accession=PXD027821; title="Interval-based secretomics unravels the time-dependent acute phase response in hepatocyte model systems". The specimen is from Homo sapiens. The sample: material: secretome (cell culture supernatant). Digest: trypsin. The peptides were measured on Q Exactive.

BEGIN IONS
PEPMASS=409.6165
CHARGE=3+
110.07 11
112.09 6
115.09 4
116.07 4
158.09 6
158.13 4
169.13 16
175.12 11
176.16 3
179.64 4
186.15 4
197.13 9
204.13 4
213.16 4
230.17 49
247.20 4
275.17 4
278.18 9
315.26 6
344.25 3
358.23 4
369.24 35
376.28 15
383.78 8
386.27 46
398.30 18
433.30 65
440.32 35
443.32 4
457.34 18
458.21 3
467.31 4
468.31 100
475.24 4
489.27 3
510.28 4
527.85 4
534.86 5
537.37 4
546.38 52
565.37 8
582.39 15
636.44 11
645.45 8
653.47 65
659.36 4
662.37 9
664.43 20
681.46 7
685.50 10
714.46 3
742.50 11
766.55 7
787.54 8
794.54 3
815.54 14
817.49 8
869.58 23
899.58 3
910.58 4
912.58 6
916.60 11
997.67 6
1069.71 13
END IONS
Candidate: (tmt)-RVPVLGK(tmt) - high
Mods: a TMT 6/10/11-plex tag on the N-terminus and a TMT 6/10/11-plex tag on K7
Chemical formula: C51[13C]8H105N13[15N]2O12
Theoretical neutral mass: 1225.8276 Da
Error: +0.0 ppm
Matched intensity: 60%
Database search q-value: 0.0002
Source protein: Leucine--tRNA ligase, cytoplasmic (LARS1, Q9P2J5)
Protein positions: 1127-1133
Taxon: Homo sapiens
Neutral mass: 1225.828 Da
Order taken from the database: none
Fragment ions: 376.28 y1 +K(tmt) | 433.30 y2 +G | 546.38 y3 +L | 645.45 y4 +V | 742.50 y5 +P | 386.27 b1 +(tmt)-R | 582.39 b3 +VP | 681.46 b4 +V | 794.54 b5 +L | 468.31 b2-NH3 | 565.37 b3-NH3 | 664.43 b4-NH3 | 457.34 a2 | 653.47 a4 | 766.55 a5 | 169.13 VP-CO internal | 197.13 VP internal | 112.09 imm R-NH3 | 230.17 intact tag